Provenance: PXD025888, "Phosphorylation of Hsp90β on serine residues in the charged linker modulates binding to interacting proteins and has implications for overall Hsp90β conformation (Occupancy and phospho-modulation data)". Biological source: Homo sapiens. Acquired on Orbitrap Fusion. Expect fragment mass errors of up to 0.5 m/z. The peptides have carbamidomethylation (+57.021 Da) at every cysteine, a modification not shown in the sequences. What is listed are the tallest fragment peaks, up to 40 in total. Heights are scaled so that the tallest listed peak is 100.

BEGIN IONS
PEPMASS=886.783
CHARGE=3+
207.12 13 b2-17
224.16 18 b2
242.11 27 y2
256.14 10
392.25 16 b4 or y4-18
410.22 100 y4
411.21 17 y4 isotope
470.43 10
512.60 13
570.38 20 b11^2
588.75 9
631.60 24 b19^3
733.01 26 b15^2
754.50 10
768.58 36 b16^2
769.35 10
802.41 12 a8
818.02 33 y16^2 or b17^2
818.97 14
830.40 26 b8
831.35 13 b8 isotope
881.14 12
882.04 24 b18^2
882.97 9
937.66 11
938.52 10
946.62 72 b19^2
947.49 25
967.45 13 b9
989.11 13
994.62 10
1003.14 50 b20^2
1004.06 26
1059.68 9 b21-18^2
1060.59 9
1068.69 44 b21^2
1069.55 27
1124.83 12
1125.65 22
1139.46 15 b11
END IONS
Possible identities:
- GR(+10.01)PAPGFHHGDGPGNAVQEIMIPASK(+8.01) (prob. 99%)
Matched intensity: 70%; Protein match: Far upstream element-binding protein 1 (FUBP1, Q96AE4); Residues: 171-196; Neutral mass: 2657.327 Da